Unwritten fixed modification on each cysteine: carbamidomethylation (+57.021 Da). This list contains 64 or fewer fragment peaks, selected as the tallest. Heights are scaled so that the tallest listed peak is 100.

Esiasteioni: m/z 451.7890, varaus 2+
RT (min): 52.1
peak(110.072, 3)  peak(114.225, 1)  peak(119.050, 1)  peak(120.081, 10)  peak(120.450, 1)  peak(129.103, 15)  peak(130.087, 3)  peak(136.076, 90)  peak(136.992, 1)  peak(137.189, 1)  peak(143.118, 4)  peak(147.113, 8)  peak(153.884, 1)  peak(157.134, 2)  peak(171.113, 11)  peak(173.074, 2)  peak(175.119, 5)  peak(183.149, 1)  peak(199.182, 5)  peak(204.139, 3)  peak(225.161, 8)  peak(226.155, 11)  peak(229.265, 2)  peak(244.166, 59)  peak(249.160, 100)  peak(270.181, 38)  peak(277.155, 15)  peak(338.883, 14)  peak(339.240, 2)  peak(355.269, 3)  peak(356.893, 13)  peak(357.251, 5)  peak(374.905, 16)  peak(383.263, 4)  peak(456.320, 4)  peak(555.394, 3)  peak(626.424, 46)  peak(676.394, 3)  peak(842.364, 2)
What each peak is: 129.103 (y_1-H2O), 130.087 (y_1-NH3), 136.076 (Imm-Y), 143.118 (internal AV-CO), 147.113 (y_1), 171.113 (internal AV), 226.155 (y_2-H2O), 244.166 (y_2), 249.160 (a_2), 270.181 (internal AVV), 277.155 (b_2), 339.240 (y_3-H2O), 357.251 (y_3), 383.263 (internal IAVV), 456.320 (y_4), 555.394 (y_5), 626.424 (y_6)
Likeliest peptide: YIAVVLPK [0.99]
Modifications: none
Elemental formula: C45H75N9O10
Calculated monoisotopic mass: 901.5637 Da
Matched intensity: 81%
Backbone bonds with an ion: 6 of 7
Protein match: Protein Abitram (ABITRAM, Q9NX38)
Location: 142-149
Organism: Homo sapiens
Observed mass: 901.563 Da
Residues the ladder does not order: Y1-I2

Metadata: The sample comes from Homo sapiens. The fragments were produced by HCD.